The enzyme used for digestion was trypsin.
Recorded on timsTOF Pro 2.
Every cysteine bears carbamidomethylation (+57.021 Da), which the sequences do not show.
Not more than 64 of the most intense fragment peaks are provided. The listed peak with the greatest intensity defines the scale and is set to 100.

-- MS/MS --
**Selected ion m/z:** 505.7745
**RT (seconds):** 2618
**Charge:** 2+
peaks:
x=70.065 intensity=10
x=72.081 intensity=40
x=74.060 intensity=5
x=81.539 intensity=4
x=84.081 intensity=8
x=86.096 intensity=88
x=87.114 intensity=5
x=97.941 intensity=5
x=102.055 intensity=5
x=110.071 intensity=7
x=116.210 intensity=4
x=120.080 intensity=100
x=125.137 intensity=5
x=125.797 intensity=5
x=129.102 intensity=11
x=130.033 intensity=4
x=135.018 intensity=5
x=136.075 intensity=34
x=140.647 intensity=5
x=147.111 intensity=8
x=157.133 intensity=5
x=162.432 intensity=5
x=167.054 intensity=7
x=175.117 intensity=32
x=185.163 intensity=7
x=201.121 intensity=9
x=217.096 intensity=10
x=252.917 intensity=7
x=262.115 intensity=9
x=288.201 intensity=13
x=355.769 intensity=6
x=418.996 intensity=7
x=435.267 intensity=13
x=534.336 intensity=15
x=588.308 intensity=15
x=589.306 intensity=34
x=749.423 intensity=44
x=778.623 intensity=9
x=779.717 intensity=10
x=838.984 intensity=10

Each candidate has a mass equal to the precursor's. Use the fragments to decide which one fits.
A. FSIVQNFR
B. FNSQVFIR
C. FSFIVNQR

FNSQVFIR, option B. Matching b and y ions: 1 for A, 6 for B and 1 for C.

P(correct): 98%
Ion assignments:
175.117,y1
288.201,y2
435.267,y3
534.336,y4
749.423,y6
262.115,b2
72.081,immonium V
86.096,immonium L/I
120.080,immonium F